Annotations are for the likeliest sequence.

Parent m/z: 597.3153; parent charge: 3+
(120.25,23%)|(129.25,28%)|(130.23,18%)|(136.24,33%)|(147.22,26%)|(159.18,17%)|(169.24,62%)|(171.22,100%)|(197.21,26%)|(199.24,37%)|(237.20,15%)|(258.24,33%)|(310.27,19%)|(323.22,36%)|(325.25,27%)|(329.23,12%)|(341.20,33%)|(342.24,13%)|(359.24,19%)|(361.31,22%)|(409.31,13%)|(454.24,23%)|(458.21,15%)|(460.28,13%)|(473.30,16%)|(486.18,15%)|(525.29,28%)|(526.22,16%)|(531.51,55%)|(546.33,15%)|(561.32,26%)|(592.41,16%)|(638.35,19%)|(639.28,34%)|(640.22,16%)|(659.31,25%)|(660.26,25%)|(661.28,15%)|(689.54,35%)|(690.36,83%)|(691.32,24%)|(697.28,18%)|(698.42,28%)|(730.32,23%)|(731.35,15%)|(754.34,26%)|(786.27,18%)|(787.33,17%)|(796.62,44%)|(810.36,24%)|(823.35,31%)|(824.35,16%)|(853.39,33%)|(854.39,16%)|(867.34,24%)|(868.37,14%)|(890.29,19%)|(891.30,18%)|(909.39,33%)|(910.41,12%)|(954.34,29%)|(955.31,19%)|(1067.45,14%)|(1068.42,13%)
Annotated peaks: 147.22 = y1 +K, 310.27 = y2 +Y, 409.31 = y3 +V, 546.33 = y4 +H, 660.26 = y5 +N, 823.35 = y6 +Y, 954.34 = y7 +M, 1067.45 = y8 +L, 698.42 = y11++ +QEA, 796.62 = y13++ +PV, 531.51 = y13+++, 199.24 = b2 +VV, 171.22 = a2, 136.24 = Imm-Y, 824.35 = y6 isotope, 955.31 = y7 isotope
Candidate: VVPVQEALMYNHVYK (near certain)
Mods: none
Calculated monoisotopic mass: 1788.9233 Da
Matched intensity: 31%
Protein's organism: Drosophila melanogaster
Residues the ladder does not order: P3-V4, Q5-A7

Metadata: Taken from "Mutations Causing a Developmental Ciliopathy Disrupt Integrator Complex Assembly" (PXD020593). The study covers Drosophila melanogaster and Homo sapiens. The enzyme used for digestion was trypsin. Instrument for these spectra: Orbitrap Fusion. Expect fragment mass errors of up to 0.5 m/z.